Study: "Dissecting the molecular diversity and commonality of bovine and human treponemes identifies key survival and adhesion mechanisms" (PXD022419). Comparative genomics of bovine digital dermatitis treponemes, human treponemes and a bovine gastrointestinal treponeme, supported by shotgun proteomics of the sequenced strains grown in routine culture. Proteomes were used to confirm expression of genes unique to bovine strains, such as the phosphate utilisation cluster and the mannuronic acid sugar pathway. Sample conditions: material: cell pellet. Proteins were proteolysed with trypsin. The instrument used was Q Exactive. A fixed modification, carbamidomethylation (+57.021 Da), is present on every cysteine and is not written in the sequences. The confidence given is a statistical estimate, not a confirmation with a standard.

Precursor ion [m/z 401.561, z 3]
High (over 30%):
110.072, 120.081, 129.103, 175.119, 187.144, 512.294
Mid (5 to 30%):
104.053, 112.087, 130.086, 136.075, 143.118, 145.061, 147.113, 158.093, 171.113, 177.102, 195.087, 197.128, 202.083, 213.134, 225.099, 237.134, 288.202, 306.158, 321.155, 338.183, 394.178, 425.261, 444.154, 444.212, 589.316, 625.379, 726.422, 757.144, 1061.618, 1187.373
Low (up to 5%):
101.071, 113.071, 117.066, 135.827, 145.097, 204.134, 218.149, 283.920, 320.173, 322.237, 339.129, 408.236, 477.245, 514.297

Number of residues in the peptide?
The peptide has 11 residues.

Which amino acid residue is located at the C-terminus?
Arginine, symbol R.

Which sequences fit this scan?
#1 KSGGFTISHLR, confident

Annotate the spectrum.
110.072 -> H immonium, 112.087 -> R-NH3 immonium, 117.066 -> int SG-CO, 120.081 -> F immonium, 145.061 -> int SG, 158.093 -> y1-NH3, 175.119 -> y1, 202.083 -> int SGG, 213.134 -> y3++, 225.099 -> int SH, 288.202 -> y2, 320.173 -> int ISH-H2O, 338.183 -> int ISH, 408.236 -> y3-NH3, 425.261 -> y3, 477.245 -> b5, 512.294 -> y4, 625.379 -> y5, 726.422 -> y6

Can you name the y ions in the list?
y1, y2, y3, y4, y5 and y6.